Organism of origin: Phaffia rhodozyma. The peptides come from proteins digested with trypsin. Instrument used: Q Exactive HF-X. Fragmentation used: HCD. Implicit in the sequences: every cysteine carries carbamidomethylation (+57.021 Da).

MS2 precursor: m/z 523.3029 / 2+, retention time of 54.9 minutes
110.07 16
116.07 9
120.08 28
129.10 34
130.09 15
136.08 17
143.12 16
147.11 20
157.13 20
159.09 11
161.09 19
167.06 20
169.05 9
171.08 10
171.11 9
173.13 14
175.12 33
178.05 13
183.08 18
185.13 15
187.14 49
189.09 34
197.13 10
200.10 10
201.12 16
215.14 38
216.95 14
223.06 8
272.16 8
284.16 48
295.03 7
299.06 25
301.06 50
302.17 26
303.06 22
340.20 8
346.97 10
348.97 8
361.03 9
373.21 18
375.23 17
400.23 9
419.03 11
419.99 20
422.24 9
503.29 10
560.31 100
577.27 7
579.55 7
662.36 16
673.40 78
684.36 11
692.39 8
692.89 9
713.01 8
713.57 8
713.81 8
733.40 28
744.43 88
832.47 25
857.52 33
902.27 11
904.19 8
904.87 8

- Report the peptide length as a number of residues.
  It has 10 residues.

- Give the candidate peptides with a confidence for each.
  1. TSLALGQSLR, secure

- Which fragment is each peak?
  {"161.09": "a2", "171.08": "b2-H2O", "175.12": "y1", "189.09": "b2", "272.16": "int(SLA)", "284.16": "b3-H2O", "302.17": "b3", "373.21": "b4", "375.23": "y3", "503.29": "y4", "560.31": "y5", "673.40": "y6", "744.43": "y7", "857.52": "y8"}

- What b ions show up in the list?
  b2, b3 and b4.

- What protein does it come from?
  Lysosomal & prostatic acid phosphatases (A0A0F7SR27), residues 117 to 126.

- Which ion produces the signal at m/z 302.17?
  m/z 302.17 is assigned as b3, that is, the first 3 residues (TSL), charge 1+.